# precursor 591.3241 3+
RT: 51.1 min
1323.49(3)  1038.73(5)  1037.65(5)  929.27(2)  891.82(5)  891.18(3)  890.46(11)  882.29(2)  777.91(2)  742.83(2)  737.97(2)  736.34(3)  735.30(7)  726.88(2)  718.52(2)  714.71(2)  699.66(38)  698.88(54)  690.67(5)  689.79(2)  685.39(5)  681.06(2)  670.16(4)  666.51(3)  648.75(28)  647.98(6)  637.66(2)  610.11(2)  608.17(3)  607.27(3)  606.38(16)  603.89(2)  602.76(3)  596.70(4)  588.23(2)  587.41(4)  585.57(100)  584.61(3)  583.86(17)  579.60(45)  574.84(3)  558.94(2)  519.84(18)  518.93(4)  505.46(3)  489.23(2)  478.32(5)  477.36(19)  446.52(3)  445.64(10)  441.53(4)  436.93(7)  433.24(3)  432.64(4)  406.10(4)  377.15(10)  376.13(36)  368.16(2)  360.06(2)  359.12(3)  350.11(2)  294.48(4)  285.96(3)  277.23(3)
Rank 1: [+229.1629]-ESLMSLFEETK[+229.1629]
ID confidence: firm
Molecular formula: C73[13C]8H132N14[15N]2O25S; Theoretical neutral mass: 1770.9479 Da; Mass error: +1.4 ppm; Bond coverage: 5 of 10; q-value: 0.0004; Neutral mass: 1770.950 Da; Stretches of unproven order: E1-L6
Peaks accounted for: 376.13 is y1+, 377.15 is y1+ 13C, 445.64 is b6++, 477.36 is y2+, 478.32 is y2+ 13C, 574.84 is b8-H2O++, 583.86 is b8++, 585.57 is p-H2O+++, 606.38 is y3+, 648.75 is b9++, 698.88 is b10++, 735.30 is y4+, 736.34 is y4+ 13C, 890.46 is b6+, 1037.65 is b7+

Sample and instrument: The material is from Homo sapiens. Recorded for this sample: material: cell line lysate. Protease used: trypsin. Instrument: Orbitrap Fusion (fragmentation by CID). Fragments were measured at unit resolution, so match them within 0.5 m/z.